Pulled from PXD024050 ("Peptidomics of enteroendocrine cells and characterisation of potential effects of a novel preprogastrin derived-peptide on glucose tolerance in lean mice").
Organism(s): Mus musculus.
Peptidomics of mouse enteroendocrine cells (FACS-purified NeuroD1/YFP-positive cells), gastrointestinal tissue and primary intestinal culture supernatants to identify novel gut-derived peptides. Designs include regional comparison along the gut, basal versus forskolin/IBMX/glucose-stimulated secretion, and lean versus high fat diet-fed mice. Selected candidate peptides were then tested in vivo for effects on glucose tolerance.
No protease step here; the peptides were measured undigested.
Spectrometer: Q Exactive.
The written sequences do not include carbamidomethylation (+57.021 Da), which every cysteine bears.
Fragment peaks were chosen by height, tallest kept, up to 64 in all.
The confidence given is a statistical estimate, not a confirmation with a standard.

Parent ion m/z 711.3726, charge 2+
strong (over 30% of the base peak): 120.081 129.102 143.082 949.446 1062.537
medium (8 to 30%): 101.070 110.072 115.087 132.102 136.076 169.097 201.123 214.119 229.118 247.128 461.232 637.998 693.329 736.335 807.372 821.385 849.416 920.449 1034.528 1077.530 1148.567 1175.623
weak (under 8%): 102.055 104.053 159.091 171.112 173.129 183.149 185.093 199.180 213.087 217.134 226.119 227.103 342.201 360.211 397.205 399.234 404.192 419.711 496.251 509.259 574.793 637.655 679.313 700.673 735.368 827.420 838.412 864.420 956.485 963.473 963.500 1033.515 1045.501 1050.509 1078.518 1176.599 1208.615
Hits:
1. AAAGGVEHQQLLDL, 99%
Mods: none
Chemical formula: C61H100N18O21
Monoisotopic mass: 1420.7310 Da
Intensity explained: 49%
Bond coverage: 8 of 13
Protein: Cytochrome b-c1 complex subunit 1, mitochondrial (Uqcrc1, Q9CZ13)
Residues: 232-245
Neutral mass: 1420.731 Da
Residues the ladder does not order: G4-H8
Ions assigned: imm. Q at 101.070 | imm. E at 102.055 | imm. H at 110.072 | a2 at 115.087 | y1 at 132.102 | b2 at 143.082 | b3 at 214.119 | y2-H2O at 229.118 | y2 at 247.128 | y3-H2O at 342.201 | y3 at 360.211 | b8 at 693.329 | b9 at 821.385 | b10 at 949.446 | b11-NH3 at 1045.501 | b11 at 1062.537 | b12 at 1175.623 | y11 at 1208.615